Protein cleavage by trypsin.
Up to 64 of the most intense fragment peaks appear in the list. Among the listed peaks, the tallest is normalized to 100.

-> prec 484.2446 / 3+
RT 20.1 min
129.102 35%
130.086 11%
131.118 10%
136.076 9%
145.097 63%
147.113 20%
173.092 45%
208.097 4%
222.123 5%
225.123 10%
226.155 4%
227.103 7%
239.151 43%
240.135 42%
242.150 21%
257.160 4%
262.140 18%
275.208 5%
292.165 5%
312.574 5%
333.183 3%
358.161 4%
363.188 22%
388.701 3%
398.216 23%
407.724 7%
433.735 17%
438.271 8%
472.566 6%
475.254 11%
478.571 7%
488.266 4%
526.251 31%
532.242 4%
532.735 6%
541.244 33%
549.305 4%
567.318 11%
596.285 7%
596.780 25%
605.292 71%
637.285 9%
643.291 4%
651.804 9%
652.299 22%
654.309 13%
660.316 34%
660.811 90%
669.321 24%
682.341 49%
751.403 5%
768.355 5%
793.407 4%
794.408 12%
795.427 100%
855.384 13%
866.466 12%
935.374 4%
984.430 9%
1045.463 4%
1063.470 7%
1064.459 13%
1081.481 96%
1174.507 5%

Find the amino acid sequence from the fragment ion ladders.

For precursor m/z 484.2446 and charge 3+: neutral mass 1449.712 Da.

y ions in order from the C-terminus, measured from water plus a proton (19.018):
y1 147.113: +128.095 = K
y2 262.140: +115.027 = D
y3 363.188: +101.048 = T
y4 526.251: +163.063 = Y
y5 654.309: +128.058 = Q
y6 768.355: +114.046 = N
y7 855.384: +87.029 = S
y8 984.430: +129.046 = E
y9 1081.481: +97.051 = P
Taking the last y ion from MH+ leaves 369.24 = a gap of unknown composition

So far the sequence reads <369.24>PESNQYTDK, with masses in place of the unread parts.

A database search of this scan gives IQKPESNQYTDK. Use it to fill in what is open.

- IQK: calculated 369.238, observed 369.24
Whole peptide: calculated 1449.710 Da, measured 1449.712.

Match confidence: 99%
Marked peaks: 147.113 y1+, 262.140 y2+, 363.188 y3+, 526.251 y4+, 654.309 y5+, 768.355 y6+, 855.384 y7+, 984.430 y8+, 1081.481 y9+, 541.244 y9++, 605.292 y10++, 669.321 y11++, 242.150 b2+, 129.102 y1-H2O+, 130.086 y1-NH3+, 173.092 y3-H2O++, 637.285 y5-NH3+, 1063.470 y9-H2O+, 1064.459 y9-NH3+, 532.242 y9-H2O++, 532.735 y9-NH3++, 596.285 y10-H2O++, 596.780 y10-NH3++, 660.316 y11-H2O++, 660.811 y11-NH3++, 225.123 b2-NH3+, 333.183 b6-H2O++, 478.571 precursor-NH3+++, 226.155 internal KP, 227.103 internal PE, 257.160 internal QK, 136.076 imm Y